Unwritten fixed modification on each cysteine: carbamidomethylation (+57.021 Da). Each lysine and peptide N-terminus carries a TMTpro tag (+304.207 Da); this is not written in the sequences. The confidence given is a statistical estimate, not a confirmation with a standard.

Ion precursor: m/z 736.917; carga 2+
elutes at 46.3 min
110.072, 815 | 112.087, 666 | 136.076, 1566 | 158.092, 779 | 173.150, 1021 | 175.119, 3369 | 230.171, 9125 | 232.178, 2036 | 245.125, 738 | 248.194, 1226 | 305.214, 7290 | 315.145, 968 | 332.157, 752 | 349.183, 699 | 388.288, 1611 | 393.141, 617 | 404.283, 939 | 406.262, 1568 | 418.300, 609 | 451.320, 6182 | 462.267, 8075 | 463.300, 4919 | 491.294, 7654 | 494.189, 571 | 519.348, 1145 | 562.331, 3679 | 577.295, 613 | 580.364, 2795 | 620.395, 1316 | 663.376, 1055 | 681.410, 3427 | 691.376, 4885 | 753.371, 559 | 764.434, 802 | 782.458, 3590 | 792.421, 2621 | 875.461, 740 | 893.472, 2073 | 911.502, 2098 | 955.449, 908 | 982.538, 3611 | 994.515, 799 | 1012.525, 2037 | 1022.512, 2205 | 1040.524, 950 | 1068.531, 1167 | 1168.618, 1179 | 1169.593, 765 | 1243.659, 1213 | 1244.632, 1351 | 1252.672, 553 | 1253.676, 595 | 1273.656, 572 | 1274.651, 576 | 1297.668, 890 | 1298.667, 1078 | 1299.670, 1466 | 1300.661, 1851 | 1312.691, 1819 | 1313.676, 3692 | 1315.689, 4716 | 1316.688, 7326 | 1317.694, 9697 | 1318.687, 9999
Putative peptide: WAETTEK
Match confidence: 0.99
PTMs: only the fixed ones | Residues whose order the peaks leave open: none
Ions assigned: b1 491.294; whole tag 305.214; y1 451.320; a1 463.300; b3 691.376; b2 562.331; y6 982.538; y4 782.458; y3 681.410; y2 580.364; b4 792.421; b6 1022.512; y5 911.502; b5 893.472; a3 663.376; a6 994.515; b5-H2O 875.461
Further peaks fit a co-eluting peptide: TITYNDLSSR/2 at m/z 737.39, with y1 175.119; y3 349.183; y4 462.267; b2 519.348; y5 577.295; b3 620.395; y8 955.449; b6 1012.525; y9 1068.531; b9 1299.670

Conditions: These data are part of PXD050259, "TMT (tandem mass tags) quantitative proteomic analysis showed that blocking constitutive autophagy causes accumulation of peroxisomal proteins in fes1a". Sample from Arabidopsis thaliana. Conditions of this sample: material: seedlings; medium: MS solid medium. The proteins underwent trypsin digestion. Mass spectrometer: Q Exactive HF. Fragmentation method: HCD.